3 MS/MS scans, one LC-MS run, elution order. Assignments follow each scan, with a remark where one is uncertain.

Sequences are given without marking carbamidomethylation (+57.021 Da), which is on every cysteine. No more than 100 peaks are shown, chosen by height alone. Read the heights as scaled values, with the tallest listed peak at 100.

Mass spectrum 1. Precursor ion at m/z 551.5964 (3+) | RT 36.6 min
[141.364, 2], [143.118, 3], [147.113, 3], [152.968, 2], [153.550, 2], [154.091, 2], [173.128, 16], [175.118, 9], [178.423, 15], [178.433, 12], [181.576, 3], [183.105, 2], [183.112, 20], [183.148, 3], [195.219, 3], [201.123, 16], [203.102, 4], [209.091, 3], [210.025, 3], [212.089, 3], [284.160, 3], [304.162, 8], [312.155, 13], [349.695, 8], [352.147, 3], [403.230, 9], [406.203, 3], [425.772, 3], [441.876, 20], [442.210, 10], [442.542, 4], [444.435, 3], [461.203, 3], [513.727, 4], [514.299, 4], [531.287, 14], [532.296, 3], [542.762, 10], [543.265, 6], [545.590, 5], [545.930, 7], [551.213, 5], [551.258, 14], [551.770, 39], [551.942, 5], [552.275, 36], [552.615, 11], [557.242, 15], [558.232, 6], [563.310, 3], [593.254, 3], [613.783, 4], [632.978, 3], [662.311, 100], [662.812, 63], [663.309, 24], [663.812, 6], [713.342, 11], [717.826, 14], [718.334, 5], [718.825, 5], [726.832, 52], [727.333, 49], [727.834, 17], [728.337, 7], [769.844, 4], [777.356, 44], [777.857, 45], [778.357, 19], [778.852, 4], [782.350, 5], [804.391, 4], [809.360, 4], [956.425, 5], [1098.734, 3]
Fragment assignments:
- 175.118: y1 +R
- 304.162: y2 +E
- 403.230: y3 +V
- 531.287: y4 +Q
- 804.391: y7 +SGE
- 513.727: y9^2+ +AE[Cation:Na]
- 557.242: y10^2+ +S
- 613.783: y11^2+ +I
- 662.311: y12^2+ +P
- 441.876: y12^3+
- 726.832: y13^2+ +E
- 777.356: y14^2+ +T
- 201.123: b2 +VT
- 717.826: y13-18^2+
- 183.112: b2-18
- 312.155: b3-18
- 173.128: a2
- 545.590: precursor-18^3+
- 442.210: y12^3+ 13C
- 442.542: y12^3+ 13C2
- 545.930: precursor-18^3+ 13C
- 662.812: y12^2+ 13C
- 663.309: y12^2+ 13C2
- 663.812: y12^2+ 13C3
- 727.333: y13^2+ 13C
- 727.834: y13^2+ 13C2
- 728.337: y13^2+ 13C3
- 777.857: y14^2+ 13C
- 778.357: y14^2+ 13C2
Sequence: VTEPISAESGEQVER plus a sodium ion in place of a proton (+21.982 Da), site not determined
How sure: 90%
Protein match: Apolipoprotein L1 (APOL1, O14791)
Measured neutral mass: 1651.767 Da

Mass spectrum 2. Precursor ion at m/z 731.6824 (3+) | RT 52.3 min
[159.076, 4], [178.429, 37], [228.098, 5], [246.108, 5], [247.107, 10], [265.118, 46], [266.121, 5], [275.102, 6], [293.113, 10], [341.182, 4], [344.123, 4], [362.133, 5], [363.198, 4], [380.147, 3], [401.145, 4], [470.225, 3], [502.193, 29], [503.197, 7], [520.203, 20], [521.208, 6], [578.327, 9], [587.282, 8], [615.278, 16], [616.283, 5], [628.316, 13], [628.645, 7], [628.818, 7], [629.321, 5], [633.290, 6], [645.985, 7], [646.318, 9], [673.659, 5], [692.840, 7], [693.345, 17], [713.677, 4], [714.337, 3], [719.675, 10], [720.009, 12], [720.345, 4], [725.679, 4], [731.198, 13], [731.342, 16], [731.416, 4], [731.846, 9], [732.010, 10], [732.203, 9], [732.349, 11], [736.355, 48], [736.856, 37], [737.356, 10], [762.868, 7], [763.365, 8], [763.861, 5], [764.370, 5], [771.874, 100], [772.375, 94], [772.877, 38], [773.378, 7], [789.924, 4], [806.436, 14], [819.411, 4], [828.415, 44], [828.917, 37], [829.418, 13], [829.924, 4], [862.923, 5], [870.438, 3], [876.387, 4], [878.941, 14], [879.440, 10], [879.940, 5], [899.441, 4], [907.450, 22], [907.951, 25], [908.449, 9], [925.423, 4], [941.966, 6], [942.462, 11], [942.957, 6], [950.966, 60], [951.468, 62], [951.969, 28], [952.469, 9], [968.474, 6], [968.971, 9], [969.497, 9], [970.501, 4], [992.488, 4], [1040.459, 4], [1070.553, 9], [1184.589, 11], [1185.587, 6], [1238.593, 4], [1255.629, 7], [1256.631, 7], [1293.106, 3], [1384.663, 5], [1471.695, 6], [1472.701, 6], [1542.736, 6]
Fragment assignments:
- 363.198: y3 +STR
- 578.327: y5 +SK
- 693.345: y6 +N[Deamidated]
- 806.436: y7 +L
- 969.497: y8 +Y
- 1070.553: y9 +T
- 1184.589: y10 +N
- 1255.629: y11 +A
- 628.316: y11^2+
- 1384.663: y12 +E
- 692.840: y12^2+
- 1471.695: y13 +S
- 736.355: y13^2+
- 1542.736: y14 +A
- 771.874: y14^2+
- 828.415: y15^2+ +I
- 878.941: y16^2+ +T
- 907.450: y17^2+ +G
- 950.966: y18^2+ +S
- 293.113: b2 +EY
- 380.147: b3 +S
- 1238.593: y11-17
- 762.868: y14-18^2+
- 763.365: y14-17^2+
- 819.411: y15-18^2+
- 941.966: y18-18^2+
- 942.462: y18-17^2+
- 275.102: b2-18
- 362.133: b3-18
- 520.203: b5-18
- 633.290: b6-18
- 265.118: a2
- 725.679: precursor-18^3+
- 159.076: int GT
- 228.098: int SGT-18
- 246.108: int SGT
- 266.121: a2 13C
- 521.208: b5-18 13C
- 628.818: y11^2+ 13C
- 629.321: y11^2+ 13C2
- 736.856: y13^2+ 13C
- 737.356: y13^2+ 13C2
- 763.861: y14-17^2+ 13C
- 764.370: y14-17^2+ 13C2
- 772.375: y14^2+ 13C
- 772.877: y14^2+ 13C2
- 773.378: y14^2+ 13C3
- 828.917: y15^2+ 13C
- 829.418: y15^2+ 13C2
- 829.924: y15^2+ 13C3
- 879.440: y16^2+ 13C
- 879.940: y16^2+ 13C2
- 907.951: y17^2+ 13C
- 908.449: y17^2+ 13C2
- 942.957: y18-17^2+ 13C
- 951.468: y18^2+ 13C
- 951.969: y18^2+ 13C2
- 952.469: y18^2+ 13C3
- 970.501: y8 13C
- 1185.587: y10 13C
- 1256.631: y11 13C
- 1472.701: y13 13C
Sequence: EYSGTIASEANTYLN[Deamidated]SKSTR
How sure: 99%
Modifications: deamidation on N15
Elemental formula: C92H145N25O37
Intensity explained: 76%
Protein match: Apolipoprotein B-100 (APOB, P04114)
Measured neutral mass: 2192.025 Da

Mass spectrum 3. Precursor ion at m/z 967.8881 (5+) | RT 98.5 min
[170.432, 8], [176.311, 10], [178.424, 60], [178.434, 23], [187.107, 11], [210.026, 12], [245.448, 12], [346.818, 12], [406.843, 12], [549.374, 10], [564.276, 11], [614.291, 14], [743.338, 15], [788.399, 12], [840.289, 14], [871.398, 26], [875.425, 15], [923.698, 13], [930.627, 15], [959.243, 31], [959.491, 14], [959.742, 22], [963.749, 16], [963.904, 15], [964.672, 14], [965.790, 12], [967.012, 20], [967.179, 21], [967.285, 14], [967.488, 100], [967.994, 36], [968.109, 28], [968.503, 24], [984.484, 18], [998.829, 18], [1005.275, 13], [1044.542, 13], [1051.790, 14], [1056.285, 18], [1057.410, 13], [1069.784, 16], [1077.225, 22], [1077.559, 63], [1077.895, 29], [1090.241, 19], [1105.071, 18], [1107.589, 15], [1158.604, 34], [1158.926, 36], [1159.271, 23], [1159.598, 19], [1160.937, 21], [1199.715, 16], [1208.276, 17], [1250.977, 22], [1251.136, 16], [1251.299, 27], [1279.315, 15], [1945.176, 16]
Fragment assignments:
- 614.291: y4
- 743.338: y5 +E
- 871.398: y6 +Q
- 984.484: y7 +L
- 788.399: b14^2+
- 1105.071: b19^2+
- 1077.225: b28^3+
- 1158.604: b30^3+ +PF
- 564.276: b10-18^2+
- 1077.559: b28^3+ 13C
- 1077.895: b28^3+ 13C2
Sequence: DAVEKPQEFTIVAFVKYDKNQDVHSINLPFFETLQEYFER as its M+1 isotope
How sure: 60%
Measured neutral mass: 4834.404 Da (M+1 peak)

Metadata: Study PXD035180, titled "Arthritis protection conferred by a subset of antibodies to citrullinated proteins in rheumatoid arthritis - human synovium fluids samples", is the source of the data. Material from Homo sapiens was analysed. Conditions of this sample: material: synovial fluid, immunoprecipitated; clinical group: rheumatoid arthritis. Digestion of the proteins employed trypsin. Measured on Orbitrap Fusion Lumos (HCD).